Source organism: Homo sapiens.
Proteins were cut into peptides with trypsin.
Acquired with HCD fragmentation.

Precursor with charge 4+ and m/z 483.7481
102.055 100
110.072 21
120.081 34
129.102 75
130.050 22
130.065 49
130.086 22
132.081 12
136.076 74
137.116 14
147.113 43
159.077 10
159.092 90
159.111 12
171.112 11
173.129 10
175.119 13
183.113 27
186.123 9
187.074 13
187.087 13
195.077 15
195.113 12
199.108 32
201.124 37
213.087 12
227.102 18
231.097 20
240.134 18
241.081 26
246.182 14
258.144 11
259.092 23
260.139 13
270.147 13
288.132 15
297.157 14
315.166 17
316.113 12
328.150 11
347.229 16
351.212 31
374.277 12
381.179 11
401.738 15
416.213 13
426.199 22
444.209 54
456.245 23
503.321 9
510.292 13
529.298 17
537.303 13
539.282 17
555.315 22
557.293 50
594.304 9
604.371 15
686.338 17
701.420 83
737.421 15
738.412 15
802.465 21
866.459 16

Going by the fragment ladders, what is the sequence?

The precursor m/z of 483.7481 at charge 4+ translates to a neutral mass of 1930.963 Da.

Beginning at water plus a proton (19.018), read the y ions from the C-terminus:
y1 147.113: +128.095 = K
y2 246.182: +99.069 = V
y3 374.277: +128.095 = K
y4 503.321: +129.044 = E
y5 604.371: +101.050 = T
y6 701.420: +97.049 = P
y7 802.465: +101.045 = T
Gap between the last y ion and the whole peptide (MH+): 1129.51 = a stretch of undetermined residues

Here is the b series, read from the N-terminus and starting from a proton (1.007):
b2 186.123: +185.116 = possibly G + K
b3 315.166: +129.043 = E
b4 444.209: +129.043 = E
b5 557.293: +113.084 = L/I
b6 686.338: +129.045 = E

b 686.338 plus y 802.465 differs from the neutral mass plus two protons by 444.17 = a stretch of undetermined residues

Putting the steps together: {185.116}EELE{444.17}TPTEKVK. This is not a full sequence. L is written for L/I.

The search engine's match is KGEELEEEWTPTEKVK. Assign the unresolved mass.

- KG: calculated 185.116, observed 185.116
- EEW: calculated 444.164, observed 444.17
The peptide's calculated mass is 1930.952 Da.

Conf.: very strong
Peak identities: 102.055 imm E | 129.102 y1-18 | 130.086 y1-17 | 147.113 y1 | 159.092 imm W | 186.123 b2 | 246.182 y2 | 270.147 b5-18^2 | 297.157 b3-18 | 315.166 b3 | 316.113 int(GEE) | 328.150 int(PTE) | 351.212 y6^2 | 374.277 y3 | 401.738 y7^2 | 416.213 y10^3 | 426.199 b4-18 | 444.209 b4 | 456.245 int(PTEK) | 503.321 y4 | 529.298 a5 | 539.282 b5-18 | 555.315 int(PTEKV) | 557.293 b5 | 604.371 y5 | 686.338 b6 | 701.420 y6 | 802.465 y7